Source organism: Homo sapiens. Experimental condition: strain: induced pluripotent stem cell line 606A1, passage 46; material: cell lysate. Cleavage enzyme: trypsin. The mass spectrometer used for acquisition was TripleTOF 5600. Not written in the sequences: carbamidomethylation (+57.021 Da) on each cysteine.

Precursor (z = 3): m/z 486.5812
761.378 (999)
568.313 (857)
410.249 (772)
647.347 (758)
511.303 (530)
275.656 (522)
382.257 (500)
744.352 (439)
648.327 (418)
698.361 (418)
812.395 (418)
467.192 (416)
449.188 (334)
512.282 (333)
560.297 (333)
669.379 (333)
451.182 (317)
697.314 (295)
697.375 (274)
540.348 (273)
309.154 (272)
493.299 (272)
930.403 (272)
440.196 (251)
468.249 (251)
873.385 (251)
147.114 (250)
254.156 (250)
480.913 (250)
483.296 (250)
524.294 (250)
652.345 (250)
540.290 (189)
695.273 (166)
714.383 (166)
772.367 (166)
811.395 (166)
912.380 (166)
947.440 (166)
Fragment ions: y1 (147.114) | b2 (254.156) | b6-H2O++ (275.656) | a4 (382.257) | b4 (410.249) | prec-NH3+++ (480.913) | b5 (511.303) | y5 (560.297) | b6 (568.313) | y6 (647.347) | b7 (697.375) | y7-NH3 (744.352) | y7 (761.378) | b8 (811.395) | y8-NH3 (873.385) | y9-NH3 (930.403) | y9 (947.440)
Best hit: RPGVTGENSNEVAK
Posterior probability: 99%
Elemental formula: C59H100N20O23; Theoretical neutral mass: 1456.7270 Da; Error: -3.6 ppm; Backbone bonds with an ion: 8 of 13; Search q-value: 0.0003; Species: Homo sapiens; Order not shown by the fragments: R1-P2, G3-V4, N10-A13